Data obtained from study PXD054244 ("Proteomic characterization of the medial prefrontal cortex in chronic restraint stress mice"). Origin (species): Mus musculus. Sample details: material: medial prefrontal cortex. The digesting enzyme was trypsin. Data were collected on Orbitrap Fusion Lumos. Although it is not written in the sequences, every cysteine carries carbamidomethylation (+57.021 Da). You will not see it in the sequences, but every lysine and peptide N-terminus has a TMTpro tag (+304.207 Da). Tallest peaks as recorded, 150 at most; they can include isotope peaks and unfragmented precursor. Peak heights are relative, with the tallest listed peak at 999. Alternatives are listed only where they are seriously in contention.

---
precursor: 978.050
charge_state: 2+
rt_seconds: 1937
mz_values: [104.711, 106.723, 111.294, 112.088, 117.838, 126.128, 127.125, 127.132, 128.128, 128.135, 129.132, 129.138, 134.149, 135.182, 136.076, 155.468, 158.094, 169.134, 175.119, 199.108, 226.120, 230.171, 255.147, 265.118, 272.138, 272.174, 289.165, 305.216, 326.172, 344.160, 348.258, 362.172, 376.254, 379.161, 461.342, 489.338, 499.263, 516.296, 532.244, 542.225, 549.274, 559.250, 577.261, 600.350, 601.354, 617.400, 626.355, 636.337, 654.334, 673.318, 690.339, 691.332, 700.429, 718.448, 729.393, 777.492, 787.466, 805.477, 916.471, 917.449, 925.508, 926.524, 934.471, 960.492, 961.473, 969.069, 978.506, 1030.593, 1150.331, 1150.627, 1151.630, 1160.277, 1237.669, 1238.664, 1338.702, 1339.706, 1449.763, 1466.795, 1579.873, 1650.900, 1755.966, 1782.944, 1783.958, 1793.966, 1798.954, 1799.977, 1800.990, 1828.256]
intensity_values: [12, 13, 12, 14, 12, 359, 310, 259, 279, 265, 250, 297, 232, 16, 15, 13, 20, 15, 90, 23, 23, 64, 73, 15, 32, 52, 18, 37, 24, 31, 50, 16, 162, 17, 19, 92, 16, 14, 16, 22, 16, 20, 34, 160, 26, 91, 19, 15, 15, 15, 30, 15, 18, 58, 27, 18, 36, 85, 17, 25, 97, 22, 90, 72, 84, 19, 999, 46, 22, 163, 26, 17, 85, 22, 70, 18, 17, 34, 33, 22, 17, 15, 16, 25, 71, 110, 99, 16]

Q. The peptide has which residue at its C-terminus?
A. Arginine, symbol R.

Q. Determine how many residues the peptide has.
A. 16 residues in total.

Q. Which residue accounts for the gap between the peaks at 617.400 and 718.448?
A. The gap is 101.048, which matches threonine (T), residue mass 101.048.

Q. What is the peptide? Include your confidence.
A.
#1 ALQTSPQPVEGTGLPR - very strong, 99%

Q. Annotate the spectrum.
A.
tag reporter	126.128
tag reporter	127.125
tag reporter	129.138
tag reporter	128.128
tag reporter	128.135
tag reporter	127.132
tag reporter	129.132
tag reporter	134.149
y11	1150.627
b1	376.254
y6	600.350
y9	925.508
b2	489.338
b3	617.400
y1	175.119
b5	805.477
y12	1237.669
y2-NH3	255.147
y13	1338.702
b4	718.448
y2	272.174
a1	348.258
b7	1030.593
cleaved tag	305.216
b5-H2O	787.466
y15	1579.873
y7	729.393
y6 isotope	601.354
y11 isotope	1151.630
internal-PVE	326.172
internal-PQ	226.120
y12 isotope	1238.664
y1-NH3	158.094
a2	461.342
b4-H2O	700.429
y13 isotope	1339.706
imm(R-NH3)	112.088

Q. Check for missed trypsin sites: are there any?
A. Zero missed sites.